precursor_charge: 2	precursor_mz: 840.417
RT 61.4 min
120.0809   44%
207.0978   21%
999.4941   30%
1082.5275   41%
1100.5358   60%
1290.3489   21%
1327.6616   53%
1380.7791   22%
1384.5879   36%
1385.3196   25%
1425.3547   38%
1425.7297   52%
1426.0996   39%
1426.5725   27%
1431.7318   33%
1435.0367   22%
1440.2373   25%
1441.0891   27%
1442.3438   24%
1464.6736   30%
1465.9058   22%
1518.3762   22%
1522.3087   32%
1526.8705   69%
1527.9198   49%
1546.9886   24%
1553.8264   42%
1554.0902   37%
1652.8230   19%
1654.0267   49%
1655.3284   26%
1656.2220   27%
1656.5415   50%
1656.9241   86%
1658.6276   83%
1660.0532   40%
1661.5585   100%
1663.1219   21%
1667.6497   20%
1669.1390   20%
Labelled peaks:
mz,ion
999.4941,b9
1100.5358,b10 +T
1327.6616,b13 +LGG
1082.5275,b10-H2O
120.0809,Imm-F
Sequence: ALQHFSSLDTLGGMGF-(-0.98) [0.60]

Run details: Sample: Caenorhabditis elegans. The study uses mass spectrometry-based peptidomics of whole C. elegans to screen for neuropeptidases and profile their in vivo specificity against endogenous neuropeptides. NEP-2, a neprilysin ortholog, was identified as regulating specific neuropeptides, including those of the egg-laying circuit. The peptides were measured without protease digestion. Recorded on Q Exactive.